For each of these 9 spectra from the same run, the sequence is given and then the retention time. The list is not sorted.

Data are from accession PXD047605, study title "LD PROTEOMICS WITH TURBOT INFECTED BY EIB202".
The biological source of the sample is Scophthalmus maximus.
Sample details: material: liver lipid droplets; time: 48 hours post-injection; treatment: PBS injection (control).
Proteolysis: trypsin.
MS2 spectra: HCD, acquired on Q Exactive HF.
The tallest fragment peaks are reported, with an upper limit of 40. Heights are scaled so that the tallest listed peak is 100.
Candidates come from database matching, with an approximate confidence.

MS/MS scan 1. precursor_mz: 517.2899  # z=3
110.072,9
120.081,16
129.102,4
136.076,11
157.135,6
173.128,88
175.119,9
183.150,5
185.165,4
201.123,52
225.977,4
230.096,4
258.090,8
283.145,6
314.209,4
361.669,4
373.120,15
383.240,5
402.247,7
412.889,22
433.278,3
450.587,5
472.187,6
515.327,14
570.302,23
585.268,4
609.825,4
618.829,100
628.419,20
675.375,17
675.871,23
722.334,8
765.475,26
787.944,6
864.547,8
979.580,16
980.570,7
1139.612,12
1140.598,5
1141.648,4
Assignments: {"y1+": 175.119, "y3+": 402.247, "y4+": 515.327, "y5+": 628.419, "y6+": 765.475, "y6++": 383.240, "y7+": 864.547, "y8+": 979.580, "y9+": 1139.612, "y9++": 570.302, "y10++": 618.829, "y10+++": 412.889, "y11++": 675.375, "y11+++": 450.587, "b2+": 201.123, "b3+": 314.209, "y10-H2O++": 609.825, "a2+": 173.128, "internal PC[+57.0215]-CO": 230.096, "internal PC[+57.0215]": 258.090, "internal PC[+57.0215]D": 373.120, "internal PC[+57.0215]DV": 472.187, "internal PC[+57.0215]DVHL": 722.334, "immonium H": 110.072, "y11++ 13C": 675.871}
Proposed peptide: SILPC[+57.0215]DVHLLNLR [firm]
RT: 56.1 min

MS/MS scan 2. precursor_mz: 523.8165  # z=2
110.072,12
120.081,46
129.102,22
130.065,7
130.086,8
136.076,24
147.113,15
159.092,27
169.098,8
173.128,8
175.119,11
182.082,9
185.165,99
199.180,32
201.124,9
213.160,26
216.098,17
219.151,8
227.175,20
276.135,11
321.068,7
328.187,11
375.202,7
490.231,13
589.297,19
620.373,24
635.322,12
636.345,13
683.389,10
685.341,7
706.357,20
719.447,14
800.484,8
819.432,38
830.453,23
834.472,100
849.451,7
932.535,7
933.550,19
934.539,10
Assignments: {"y1+": 147.113, "y5+": 620.373, "y6+": 719.447, "y7+": 834.472, "y8+": 933.550, "b2+": 213.160, "b3+": 328.187, "y1-H2O+": 129.102, "y1-NH3+": 130.086, "a2+": 185.165, "internal FQ": 276.135, "internal VFQ": 375.202, "internal DVFQ": 490.231, "immonium F": 120.081}
Proposed peptide: LVDVFQVVK [firm]
RT: 54.1 min

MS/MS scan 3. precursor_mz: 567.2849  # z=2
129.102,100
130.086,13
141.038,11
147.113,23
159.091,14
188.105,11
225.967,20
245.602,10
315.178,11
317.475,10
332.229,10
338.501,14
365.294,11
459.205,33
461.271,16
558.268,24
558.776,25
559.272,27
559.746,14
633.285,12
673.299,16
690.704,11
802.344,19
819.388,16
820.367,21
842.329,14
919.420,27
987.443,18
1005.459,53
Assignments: {"y1+": 147.113, "y3+": 332.229, "y4+": 461.271, "y7+": 819.388, "y8+": 1005.459, "b2+": 315.178, "b4+": 558.268, "b5+": 673.299, "b6+": 802.344, "b8+": 987.443, "y1-H2O+": 129.102, "y1-NH3+": 130.086, "y5-NH3+": 559.272, "b7-NH3+": 842.329, "precursor-NH3++": 558.776, "immonium W": 159.091}
Proposed peptide: KWQDDEGKK [firm]
RT: 0.6 min

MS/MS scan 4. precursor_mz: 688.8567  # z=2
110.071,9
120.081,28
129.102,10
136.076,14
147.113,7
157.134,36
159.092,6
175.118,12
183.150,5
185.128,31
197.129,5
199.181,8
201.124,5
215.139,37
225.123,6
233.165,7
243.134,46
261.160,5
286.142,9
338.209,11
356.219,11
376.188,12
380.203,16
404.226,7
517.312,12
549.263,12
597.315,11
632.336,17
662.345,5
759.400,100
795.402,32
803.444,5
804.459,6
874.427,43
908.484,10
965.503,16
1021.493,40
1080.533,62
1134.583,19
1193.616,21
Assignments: {"y1+": 175.118, "y5+": 549.263, "y6+": 662.345, "y7+": 759.400, "y7++": 380.203, "y8+": 874.427, "y9+": 1021.493, "y10+": 1134.583, "b2+": 243.134, "b3+": 356.219, "b2-H2O+": 225.123, "b3-H2O+": 338.209, "a2+": 215.139, "internal LF-CO": 233.165, "internal LF": 261.160, "internal LFD": 376.188, "immonium F": 120.081}
Proposed peptide: ELLFDPLGSTER [firm]
RT: 60.3 min

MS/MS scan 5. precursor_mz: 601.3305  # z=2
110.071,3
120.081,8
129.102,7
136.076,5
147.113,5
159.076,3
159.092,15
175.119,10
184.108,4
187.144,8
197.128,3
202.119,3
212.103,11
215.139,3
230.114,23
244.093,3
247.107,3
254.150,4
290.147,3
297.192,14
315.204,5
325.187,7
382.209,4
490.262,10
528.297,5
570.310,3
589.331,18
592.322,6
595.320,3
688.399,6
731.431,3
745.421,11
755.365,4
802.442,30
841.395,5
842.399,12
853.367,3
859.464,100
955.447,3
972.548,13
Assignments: {"y1+": 175.119, "y2+": 290.147, "y4+": 490.262, "y5+": 589.331, "y6+": 688.399, "y7+": 745.421, "y8+": 802.442, "y9+": 859.464, "y10+": 972.548, "b3+": 230.114, "y11-H2O++": 528.297, "b3-H2O+": 212.103, "b4-H2O+": 325.187, "b5-H2O+": 382.209, "b8-H2O+": 595.320, "a3+": 202.119, "precursor-H2O++": 592.322, "internal GT": 159.076, "internal TL-CO": 187.144, "internal TL-H2O": 197.128, "internal TL": 215.139}
Proposed peptide: AGTLGGGVVSIDR [firm]
RT: 28.1 min

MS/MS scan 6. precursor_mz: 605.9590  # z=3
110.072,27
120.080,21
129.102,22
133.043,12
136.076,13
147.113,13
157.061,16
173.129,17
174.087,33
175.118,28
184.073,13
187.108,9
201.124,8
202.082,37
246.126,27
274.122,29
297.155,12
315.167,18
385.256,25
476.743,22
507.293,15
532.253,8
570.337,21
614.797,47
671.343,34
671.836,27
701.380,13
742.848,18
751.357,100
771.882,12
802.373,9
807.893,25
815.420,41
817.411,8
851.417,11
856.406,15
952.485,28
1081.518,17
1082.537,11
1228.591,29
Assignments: {"y1+": 175.118, "y3+": 385.256, "y5+": 570.337, "y6+": 701.380, "y7+": 815.420, "y8+": 952.485, "y8++": 476.743, "y9+": 1081.518, "y10+": 1228.591, "y10++": 614.797, "y11++": 671.343, "y12++": 751.357, "y13++": 807.893, "y14++": 851.417, "b2+": 202.082, "b3+": 315.167, "y9-H2O++": 532.253, "y12-NH3++": 742.848, "b2-H2O+": 184.073, "b3-H2O+": 297.155, "a2+": 174.087, "internal SI-CO": 173.129, "internal SI": 201.124, "internal IC[+57.0215]-CO": 246.126, "internal IC[+57.0215]": 274.122, "immonium H": 110.072, "immonium F": 120.080, "immonium C(cam)": 133.043}
Proposed peptide: NSIC[+57.0215]IFEHNMGQPLR [firm]
RT: 39.7 min

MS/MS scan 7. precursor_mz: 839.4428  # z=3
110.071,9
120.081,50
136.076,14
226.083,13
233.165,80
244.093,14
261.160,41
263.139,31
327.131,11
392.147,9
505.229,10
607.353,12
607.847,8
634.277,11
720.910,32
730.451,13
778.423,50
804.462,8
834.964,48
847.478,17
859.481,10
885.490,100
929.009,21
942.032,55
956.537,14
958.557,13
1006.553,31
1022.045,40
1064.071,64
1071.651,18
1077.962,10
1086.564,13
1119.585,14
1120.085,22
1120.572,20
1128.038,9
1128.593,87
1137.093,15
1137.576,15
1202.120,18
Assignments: {"y7+": 859.481, "y8+": 956.537, "y10++": 607.353, "y12++": 720.910, "y13++": 778.423, "y14++": 834.964, "y15++": 885.490, "y16++": 942.032, "y17++": 1006.553, "y18++": 1064.071, "y19++": 1128.593, "y20++": 1202.120, "b2+": 261.160, "b4+": 505.229, "b5+": 634.277, "y19-H2O++": 1119.585, "y19-NH3++": 1120.085, "a2+": 233.165, "internal FED": 392.147, "immonium F": 120.081}
Proposed peptide: LFEDELTLDNLTRPQLVALC[+57.0215]R [firm]
RT: 72.4 min

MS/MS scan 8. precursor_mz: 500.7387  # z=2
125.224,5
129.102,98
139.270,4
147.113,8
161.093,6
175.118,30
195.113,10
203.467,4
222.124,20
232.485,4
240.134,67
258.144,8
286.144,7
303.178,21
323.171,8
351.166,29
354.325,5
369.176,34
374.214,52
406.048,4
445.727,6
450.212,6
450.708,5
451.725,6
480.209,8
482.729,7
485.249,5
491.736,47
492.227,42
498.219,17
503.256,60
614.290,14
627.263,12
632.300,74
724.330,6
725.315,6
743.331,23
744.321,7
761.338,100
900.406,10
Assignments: {"y1+": 175.118, "y2+": 303.178, "y3+": 374.214, "y4+": 503.256, "y5+": 632.300, "y6+": 761.338, "b2+": 240.134, "b3+": 369.176, "b4+": 498.219, "b5+": 627.263, "y4-H2O+": 485.249, "y5-H2O+": 614.290, "y6-H2O+": 743.331, "y6-NH3+": 744.321, "b2-H2O+": 222.124, "b3-H2O+": 351.166, "b4-H2O+": 480.209, "precursor-H2O++": 491.736, "precursor-NH3++": 492.227, "internal KE": 258.144}
Proposed peptide: [-17.0265]-QKEEEAQR [firm]
RT: 5.0 min

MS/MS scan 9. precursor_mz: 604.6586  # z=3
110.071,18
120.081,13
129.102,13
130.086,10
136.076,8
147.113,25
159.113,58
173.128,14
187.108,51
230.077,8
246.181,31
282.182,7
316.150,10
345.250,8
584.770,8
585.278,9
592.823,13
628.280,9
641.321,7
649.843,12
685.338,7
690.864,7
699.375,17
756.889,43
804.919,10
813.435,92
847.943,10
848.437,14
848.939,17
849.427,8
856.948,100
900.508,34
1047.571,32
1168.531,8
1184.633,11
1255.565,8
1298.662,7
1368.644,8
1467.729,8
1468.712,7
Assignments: {"y1+": 147.113, "y2+": 246.181, "y3+": 345.250, "y3++": 173.128, "y8+": 900.508, "y9+": 1047.571, "y10+": 1184.633, "y10++": 592.823, "y11+": 1298.662, "y11++": 649.843, "y12++": 699.375, "y13++": 756.889, "y14++": 813.435, "y15++": 856.948, "b2+": 187.108, "b13+": 1467.729, "y1-H2O+": 129.102, "y1-NH3+": 130.086, "y11-NH3++": 641.321, "y12-NH3++": 690.864, "y14-NH3++": 804.919, "y15-H2O++": 847.943, "y15-NH3++": 848.437, "b3-H2O+": 282.182, "a2+": 159.113, "internal SLD": 316.150, "immonium H": 110.071, "immonium F": 120.081, "y15-NH3++ 13C": 848.939}
Proposed peptide: VSLDVNHFSPEELVVK [firm]
RT: 54.8 min